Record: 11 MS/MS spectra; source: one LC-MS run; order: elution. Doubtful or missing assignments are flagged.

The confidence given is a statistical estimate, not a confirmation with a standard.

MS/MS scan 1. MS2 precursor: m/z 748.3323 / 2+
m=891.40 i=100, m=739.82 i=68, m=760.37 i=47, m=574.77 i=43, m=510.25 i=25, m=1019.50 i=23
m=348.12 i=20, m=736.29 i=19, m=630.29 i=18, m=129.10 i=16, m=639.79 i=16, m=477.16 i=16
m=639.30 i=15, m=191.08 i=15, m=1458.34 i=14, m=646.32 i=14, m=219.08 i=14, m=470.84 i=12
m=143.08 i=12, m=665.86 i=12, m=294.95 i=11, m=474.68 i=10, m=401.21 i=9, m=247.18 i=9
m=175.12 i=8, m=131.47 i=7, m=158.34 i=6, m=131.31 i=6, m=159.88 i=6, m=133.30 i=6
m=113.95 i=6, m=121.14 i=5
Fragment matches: y1 175.12, a2 191.08, b2 219.08, b3 348.12, b4 477.16, y8(2+) 510.25, y9(2+) 574.77, y10-H2O(2+) 630.29, y10(2+) 639.30, y10(2+) iso1 639.79, y5 646.32, b6 736.29, precursor-NH3(2+) 739.82, y6 760.37, y7 891.40, y8 1019.50
Best match: SMEEKMNSQQQR
Probability: 0.99
Other possibilities: none close

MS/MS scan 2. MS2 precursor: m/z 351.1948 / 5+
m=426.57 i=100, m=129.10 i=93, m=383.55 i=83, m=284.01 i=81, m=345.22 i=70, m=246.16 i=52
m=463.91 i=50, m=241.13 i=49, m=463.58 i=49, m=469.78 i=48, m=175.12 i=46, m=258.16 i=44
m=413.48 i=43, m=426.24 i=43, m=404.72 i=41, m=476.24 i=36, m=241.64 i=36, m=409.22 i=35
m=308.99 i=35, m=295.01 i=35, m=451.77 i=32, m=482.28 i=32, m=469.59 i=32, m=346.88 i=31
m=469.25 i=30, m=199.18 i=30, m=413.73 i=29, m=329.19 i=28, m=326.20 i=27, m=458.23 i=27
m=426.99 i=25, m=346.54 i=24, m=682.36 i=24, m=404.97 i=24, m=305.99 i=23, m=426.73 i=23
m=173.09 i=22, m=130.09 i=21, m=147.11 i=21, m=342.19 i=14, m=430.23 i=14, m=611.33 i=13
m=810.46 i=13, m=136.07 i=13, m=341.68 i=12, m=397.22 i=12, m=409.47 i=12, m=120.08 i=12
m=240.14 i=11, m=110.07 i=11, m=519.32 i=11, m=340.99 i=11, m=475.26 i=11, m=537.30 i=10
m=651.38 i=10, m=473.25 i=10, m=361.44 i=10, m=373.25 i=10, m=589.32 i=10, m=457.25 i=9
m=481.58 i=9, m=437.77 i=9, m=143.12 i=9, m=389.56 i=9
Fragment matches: imm. H 110.07, y1 175.12, b2-H2O 240.14, b2-NH3 241.13, y4(2+) 241.64, y2 246.16, b2 258.16, b3 329.19, y6(2+) 341.68, y3 345.22, y9(3+) 346.54, y10(3+) 389.56, y7-NH3(2+) 397.22, b4 458.23, y8(2+) 469.78, y12(3+) 475.26, y4 482.28, y9(2+) 519.32, y5 611.33, y6 682.36, y7 810.46
Best match: TRAEQEVKKAEHVAR
Probability: 0.99
Other possibilities: none close

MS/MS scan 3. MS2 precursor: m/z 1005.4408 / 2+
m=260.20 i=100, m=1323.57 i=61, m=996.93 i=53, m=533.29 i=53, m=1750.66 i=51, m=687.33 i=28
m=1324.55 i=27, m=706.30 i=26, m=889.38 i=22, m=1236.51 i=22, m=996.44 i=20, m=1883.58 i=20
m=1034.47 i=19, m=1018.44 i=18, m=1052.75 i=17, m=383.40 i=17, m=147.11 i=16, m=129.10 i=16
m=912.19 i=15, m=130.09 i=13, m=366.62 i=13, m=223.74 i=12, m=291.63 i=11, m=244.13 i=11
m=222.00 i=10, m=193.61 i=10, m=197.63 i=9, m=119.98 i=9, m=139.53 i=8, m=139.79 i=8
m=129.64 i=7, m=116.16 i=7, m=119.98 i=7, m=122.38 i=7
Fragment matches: y1-H2O 129.10, y1-NH3 130.09, y1 147.11, b2 244.13, y2 260.20, y5 533.29, b6 687.33, b8 889.38, precursor-H2O(2+) 996.44, precursor-NH3(2+) 996.93, y10 1034.47, y12 1236.51, y13 1323.57, b17 1750.66
Best match: KDSNELSDSAGEEDSADLK
Probability: 0.90
Other possibilities: none close

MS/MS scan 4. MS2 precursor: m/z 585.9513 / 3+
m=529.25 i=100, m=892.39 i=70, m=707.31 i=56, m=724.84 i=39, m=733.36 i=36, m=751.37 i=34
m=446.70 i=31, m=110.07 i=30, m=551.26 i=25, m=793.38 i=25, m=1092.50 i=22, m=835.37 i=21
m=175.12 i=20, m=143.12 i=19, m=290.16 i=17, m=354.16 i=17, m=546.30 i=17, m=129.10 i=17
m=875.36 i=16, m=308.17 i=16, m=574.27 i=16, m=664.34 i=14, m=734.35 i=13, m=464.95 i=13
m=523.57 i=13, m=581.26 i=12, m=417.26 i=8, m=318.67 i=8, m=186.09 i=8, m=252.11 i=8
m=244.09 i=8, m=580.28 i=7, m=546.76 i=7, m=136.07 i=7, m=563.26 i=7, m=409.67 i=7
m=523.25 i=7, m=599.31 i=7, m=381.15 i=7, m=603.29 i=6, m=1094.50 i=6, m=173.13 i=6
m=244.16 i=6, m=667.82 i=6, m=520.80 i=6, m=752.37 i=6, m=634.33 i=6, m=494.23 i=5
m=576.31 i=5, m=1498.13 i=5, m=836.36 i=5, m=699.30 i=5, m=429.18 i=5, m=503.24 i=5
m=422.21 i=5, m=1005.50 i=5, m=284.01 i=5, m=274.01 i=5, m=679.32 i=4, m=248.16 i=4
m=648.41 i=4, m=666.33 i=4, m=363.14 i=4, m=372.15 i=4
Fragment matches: imm. H 110.07, a2 143.12, y1 175.12, int(NE) 244.09, int(HN) 252.11, b3-H2O 290.16, b3 308.17, int(HNE-H2O) 363.14, int(HNE) 381.15, y6-NH3(2+) 409.67, y3 417.26, b4 422.21, y7(2+) 446.70, y8-H2O(2+) 494.23, y8(2+) 503.24, y13(3+) 529.25, y4 546.30, y9(2+) 546.76, b5 551.26, precursor-NH3(3+) 580.28, y10(2+) 603.29, b6 664.34, y11(2+) 667.82, y12(2+) 724.84, b7-H2O 733.36, b7-NH3 734.35, b7 751.37, y13(2+) 793.38, y6 835.37, y7-NH3 875.36, y7 892.39, y9 1092.50
Best match: GIHNEISLGQ(deam)C(cam)ENKR
Probability: 0.65
Other possibilities: GIHNEISLGQC(cam)EN(deam)KR (confidence 0.35)
Same sequence; the site is what is uncertain.

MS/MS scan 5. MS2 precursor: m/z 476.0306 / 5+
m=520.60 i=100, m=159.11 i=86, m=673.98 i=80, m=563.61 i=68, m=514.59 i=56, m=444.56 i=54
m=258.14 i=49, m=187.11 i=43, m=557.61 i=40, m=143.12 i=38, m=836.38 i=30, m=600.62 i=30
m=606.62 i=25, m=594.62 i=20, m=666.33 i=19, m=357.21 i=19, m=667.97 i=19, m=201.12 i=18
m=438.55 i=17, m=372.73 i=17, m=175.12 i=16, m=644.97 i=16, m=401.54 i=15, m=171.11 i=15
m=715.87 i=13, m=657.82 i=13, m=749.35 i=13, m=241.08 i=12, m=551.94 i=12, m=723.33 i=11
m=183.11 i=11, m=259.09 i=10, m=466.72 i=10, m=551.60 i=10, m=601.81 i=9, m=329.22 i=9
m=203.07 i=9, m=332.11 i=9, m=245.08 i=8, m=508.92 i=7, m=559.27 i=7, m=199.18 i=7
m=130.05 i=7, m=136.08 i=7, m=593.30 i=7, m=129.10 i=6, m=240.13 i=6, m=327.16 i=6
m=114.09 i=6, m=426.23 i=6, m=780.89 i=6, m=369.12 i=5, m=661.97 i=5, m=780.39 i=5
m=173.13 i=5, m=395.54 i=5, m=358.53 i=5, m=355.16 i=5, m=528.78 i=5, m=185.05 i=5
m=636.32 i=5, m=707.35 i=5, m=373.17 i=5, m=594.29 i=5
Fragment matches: int(VA-CO) 143.12, a2 159.11, int(VA) 171.11, y1 175.12, int(SD-H2O) 185.05, b2 187.11, int(SD) 203.07, b3-H2O 240.13, int(EE-H2O) 241.08, int(DE) 245.08, b3 258.14, int(EE) 259.09, a4 329.22, int(SDE) 332.11, b4 357.21, y8(3+) 358.53, y5(2+) 372.73, int(AVSD) 373.17, y9(3+) 401.54, b5-H2O 426.23, y10(3+) 444.56, y12(3+) 520.60, y8-NH3(2+) 528.78, b6 559.27, y13(3+) 563.61, y9-NH3(2+) 593.30, y9(2+) 601.81, y14(3+) 606.62, y15(3+) 644.97, y10-NH3(2+) 657.82, y10(2+) 666.33, y16(3+) 673.98, y11(2+) 715.87, y12(2+) 780.39, y12(2+) iso1 780.89
Best match: SVAVSDEEEVEEEAERRKER
Probability: 0.99
Other possibilities: none close

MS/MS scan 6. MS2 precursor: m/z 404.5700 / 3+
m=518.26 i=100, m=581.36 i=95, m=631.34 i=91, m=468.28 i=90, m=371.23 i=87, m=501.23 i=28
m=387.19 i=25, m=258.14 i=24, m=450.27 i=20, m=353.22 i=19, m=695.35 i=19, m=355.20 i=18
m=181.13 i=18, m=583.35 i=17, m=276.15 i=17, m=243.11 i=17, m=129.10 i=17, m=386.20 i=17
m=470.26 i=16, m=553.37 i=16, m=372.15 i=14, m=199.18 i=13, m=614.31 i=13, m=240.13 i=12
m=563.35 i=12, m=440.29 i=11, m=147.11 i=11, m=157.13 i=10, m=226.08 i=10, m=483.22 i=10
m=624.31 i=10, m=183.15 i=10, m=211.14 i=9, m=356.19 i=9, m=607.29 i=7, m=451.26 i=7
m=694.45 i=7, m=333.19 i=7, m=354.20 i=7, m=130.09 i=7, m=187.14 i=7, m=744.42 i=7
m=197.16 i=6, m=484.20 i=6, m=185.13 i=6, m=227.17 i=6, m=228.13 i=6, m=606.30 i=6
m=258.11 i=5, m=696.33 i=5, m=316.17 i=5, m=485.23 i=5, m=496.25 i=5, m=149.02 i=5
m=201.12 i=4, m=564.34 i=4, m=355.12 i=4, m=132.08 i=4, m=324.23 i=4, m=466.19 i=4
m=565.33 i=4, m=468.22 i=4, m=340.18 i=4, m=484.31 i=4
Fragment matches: y1-H2O 129.10, y1-NH3 130.09, y1 147.11, int(IP-CO) 183.15, int(LL-CO) 199.18, int(IP) 211.14, int(LL) 227.17, int(LN) 228.13, b2-H2O 240.13, int(NQ) 243.11, int(QE) 258.11, b2 258.14, y2 276.15, y5(2+) 316.17, int(IPL) 324.23, int(EIP) 340.18, b3-H2O 353.22, b3-NH3 354.20, int(LNQ) 356.19, b3 371.23, int(NQE) 372.15, y3-H2O 386.20, y3-NH3 387.19, a4 440.29, b4-H2O 450.27, b4 468.28, int(LNQE) 485.23, y4-NH3 501.23, y4 518.26, a5 553.37, b5-H2O 563.35, b5-NH3 564.34, b5 581.36, y5-NH3 614.31, y5 631.34, b6 694.45, y6 744.42
Best match: KEIPLLNQEK
Probability: 0.99
Other possibilities: none close

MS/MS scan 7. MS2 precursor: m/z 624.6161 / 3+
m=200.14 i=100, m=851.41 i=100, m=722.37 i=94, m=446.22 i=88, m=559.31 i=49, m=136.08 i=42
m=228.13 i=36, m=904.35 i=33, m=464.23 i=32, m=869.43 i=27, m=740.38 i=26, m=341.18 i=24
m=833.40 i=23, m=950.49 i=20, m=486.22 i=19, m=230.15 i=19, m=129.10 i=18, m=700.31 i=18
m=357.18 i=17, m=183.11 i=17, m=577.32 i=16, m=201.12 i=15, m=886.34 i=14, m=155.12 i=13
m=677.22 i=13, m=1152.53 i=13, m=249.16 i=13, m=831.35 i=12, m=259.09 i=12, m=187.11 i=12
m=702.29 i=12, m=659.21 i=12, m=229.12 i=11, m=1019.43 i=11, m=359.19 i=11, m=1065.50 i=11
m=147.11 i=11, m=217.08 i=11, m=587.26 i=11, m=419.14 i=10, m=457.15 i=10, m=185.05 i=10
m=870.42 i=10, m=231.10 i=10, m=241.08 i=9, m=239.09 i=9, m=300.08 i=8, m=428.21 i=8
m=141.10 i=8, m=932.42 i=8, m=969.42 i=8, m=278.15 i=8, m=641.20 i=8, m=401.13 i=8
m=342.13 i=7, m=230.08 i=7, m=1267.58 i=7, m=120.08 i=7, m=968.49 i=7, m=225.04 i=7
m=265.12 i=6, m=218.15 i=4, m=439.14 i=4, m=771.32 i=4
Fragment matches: y1-H2O 129.10, imm. Y 136.08, y1 147.11, int(IS-H2O) 183.11, a2 200.14, int(IS) 201.12, int(TD) 217.08, b2 228.13, int(VE) 229.12, y2-H2O 230.15, int(ET) 231.10, int(EE-H2O) 241.08, int(EE) 259.09, b3 357.18, y3-H2O 359.19, int(TDSD) 419.14, y4-H2O 446.22, y4 464.23, b4 486.22, y5-H2O 559.31, y5 577.32, b5 587.26, b6 702.29, y6-H2O 722.37, y6 740.38, b7-H2O 771.32, y7-H2O 851.41, b8-H2O 886.34, b8 904.35, y8-H2O 950.49, y8 968.49, y9-H2O 1065.50, y10-H2O 1152.53
Best match: NIEETDSDVEYISETK
Probability: 0.99
Other possibilities: none close

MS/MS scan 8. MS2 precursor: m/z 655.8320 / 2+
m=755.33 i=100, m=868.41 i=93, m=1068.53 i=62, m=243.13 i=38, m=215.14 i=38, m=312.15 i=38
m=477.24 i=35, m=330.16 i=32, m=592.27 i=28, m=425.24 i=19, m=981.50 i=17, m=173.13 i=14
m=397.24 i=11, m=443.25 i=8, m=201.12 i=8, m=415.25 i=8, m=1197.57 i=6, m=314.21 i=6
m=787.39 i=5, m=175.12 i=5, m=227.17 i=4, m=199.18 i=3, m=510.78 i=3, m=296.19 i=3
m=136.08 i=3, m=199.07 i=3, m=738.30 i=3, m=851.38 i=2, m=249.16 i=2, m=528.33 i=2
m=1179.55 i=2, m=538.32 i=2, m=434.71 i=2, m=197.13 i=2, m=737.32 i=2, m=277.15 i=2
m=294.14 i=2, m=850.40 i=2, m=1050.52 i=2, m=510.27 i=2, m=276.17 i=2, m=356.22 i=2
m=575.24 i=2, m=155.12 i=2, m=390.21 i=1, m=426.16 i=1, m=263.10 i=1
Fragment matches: imm. Y 136.08, int(SI-CO) 173.13, y1 175.12, int(II-CO) 199.18, int(SI) 201.12, a2 215.14, int(II) 227.17, b2 243.13, int(IY-CO) 249.16, y2 276.17, int(IY) 277.15, int(SII-H2O) 296.19, b3-H2O 312.15, int(SII) 314.21, b3 330.16, y3 390.21, a4 415.25, b4-H2O 425.24, y7(2+) 434.71, b4 443.25, y4 477.24, b5-H2O 538.32, y5-NH3 575.24, y5 592.27, y6-H2O 737.32, y6-NH3 738.30, y6 755.33, y7-H2O 850.40, y7-NH3 851.38, y7 868.41, y8 981.50, y9-H2O 1050.52, y9 1068.53, y10-H2O 1179.55, y10 1197.57
Best match: LQ(deam)SIIYDSNTR
Probability: 0.99
Other possibilities: none close

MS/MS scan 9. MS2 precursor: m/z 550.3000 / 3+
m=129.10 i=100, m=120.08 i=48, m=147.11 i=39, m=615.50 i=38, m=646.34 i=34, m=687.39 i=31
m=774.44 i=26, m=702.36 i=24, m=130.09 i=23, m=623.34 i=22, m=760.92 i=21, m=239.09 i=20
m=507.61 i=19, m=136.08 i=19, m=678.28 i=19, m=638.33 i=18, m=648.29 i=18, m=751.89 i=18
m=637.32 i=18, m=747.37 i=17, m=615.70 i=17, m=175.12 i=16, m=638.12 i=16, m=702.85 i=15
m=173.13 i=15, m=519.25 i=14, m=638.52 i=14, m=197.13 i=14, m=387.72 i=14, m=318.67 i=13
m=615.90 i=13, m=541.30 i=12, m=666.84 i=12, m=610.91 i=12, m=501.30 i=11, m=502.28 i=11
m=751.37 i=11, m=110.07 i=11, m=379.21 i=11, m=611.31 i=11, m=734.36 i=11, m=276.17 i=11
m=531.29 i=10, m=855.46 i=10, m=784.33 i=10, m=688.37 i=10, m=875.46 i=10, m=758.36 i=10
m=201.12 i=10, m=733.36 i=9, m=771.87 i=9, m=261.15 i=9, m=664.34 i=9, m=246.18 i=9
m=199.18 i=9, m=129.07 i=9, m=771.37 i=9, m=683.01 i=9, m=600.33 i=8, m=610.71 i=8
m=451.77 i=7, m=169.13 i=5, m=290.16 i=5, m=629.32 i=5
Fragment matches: imm. F 120.08, b2 129.07, y1-H2O 129.10, y1-NH3 130.09, y1 147.11, y2 246.18, int(FK) 276.17, y7-NH3(2+) 379.21, y7(2+) 387.72, y8(2+) 451.77, y9(2+) 501.30, b9(2+) 502.28, y13(3+) 507.61, b5 519.25, y14(3+) 531.29, y11(2+) 623.34, y6-NH3 629.32, y6 646.34, b6 648.29, b12(2+) 666.84, y12(2+) 687.39, b13(2+) 702.36, b7 747.37, b14(2+) 751.89, y13(2+) 760.92, y7 774.44, b8 875.46
Best match: GAFKDEVKKAEEAVK
Probability: 0.99
Other possibilities: none close

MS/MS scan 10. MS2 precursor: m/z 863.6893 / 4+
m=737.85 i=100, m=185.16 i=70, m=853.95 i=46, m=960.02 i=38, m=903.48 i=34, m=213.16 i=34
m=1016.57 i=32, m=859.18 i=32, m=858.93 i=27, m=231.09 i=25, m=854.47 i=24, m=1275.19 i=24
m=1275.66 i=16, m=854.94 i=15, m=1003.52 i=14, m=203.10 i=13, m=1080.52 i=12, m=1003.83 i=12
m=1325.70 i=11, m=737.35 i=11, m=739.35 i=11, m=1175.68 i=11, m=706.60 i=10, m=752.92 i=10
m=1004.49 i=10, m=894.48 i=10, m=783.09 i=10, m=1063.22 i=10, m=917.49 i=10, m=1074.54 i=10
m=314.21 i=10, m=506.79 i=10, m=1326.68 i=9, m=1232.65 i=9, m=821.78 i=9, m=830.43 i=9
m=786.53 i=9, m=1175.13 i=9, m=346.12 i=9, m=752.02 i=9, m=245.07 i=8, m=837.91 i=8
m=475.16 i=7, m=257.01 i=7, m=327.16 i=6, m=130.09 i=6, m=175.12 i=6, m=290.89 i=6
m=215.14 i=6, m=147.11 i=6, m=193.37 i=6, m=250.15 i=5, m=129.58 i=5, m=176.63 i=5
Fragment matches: y1-NH3 130.09, y1 147.11, a2 185.16, int(TE-CO) 203.10, b2 213.16, int(TE) 231.09, int(ED) 245.07, b3 314.21, int(TED) 346.12, int(TEDE) 475.16, y13(2+) 752.92, y21(3+) 783.09, y15(2+) 853.95, precursor-H2O(4+) 858.93, precursor-NH3(4+) 859.18, y16-H2O(2+) 894.48, y16(2+) 903.48, y17(2+) 960.02, y27(3+) 1003.52, y18(2+) 1016.57, y10 1175.68, y23(2+) 1275.19, y24(2+) 1325.70
Best match: VLTEDENTSDSDIILVSDKSNTDVSLKQEKK via the M+1 peak
Probability: 0.90
Other possibilities: none close

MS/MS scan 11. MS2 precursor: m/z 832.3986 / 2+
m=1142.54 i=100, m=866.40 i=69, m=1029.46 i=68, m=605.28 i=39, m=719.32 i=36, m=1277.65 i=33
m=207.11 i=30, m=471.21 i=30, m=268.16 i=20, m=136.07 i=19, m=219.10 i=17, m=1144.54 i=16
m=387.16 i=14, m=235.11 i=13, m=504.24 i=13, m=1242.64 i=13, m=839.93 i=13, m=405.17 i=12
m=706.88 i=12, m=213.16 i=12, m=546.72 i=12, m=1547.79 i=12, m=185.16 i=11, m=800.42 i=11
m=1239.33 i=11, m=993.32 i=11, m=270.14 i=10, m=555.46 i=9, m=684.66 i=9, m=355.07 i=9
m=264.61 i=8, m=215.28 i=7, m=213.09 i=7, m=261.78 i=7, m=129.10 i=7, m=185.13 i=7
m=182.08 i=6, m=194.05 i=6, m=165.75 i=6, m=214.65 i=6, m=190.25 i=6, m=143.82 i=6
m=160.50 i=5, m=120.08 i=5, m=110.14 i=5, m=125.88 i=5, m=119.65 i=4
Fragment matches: imm. F 120.08, imm. Y 136.07, int(VL-CO) 185.16, a2 207.11, int(VL) 213.16, b2 235.11, b4-H2O 405.17, b5-H2O 504.24, y4 605.28, y5 719.32, y6 866.40, y7 1029.46, y8 1142.54
Best match: AYTSVLYFNPWM(ox)R
Probability: 0.99
Other possibilities: none close

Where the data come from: Origin (species): Homo sapiens. The proteins were cleaved with trypsin. Spectra were acquired by HCD fragmentation.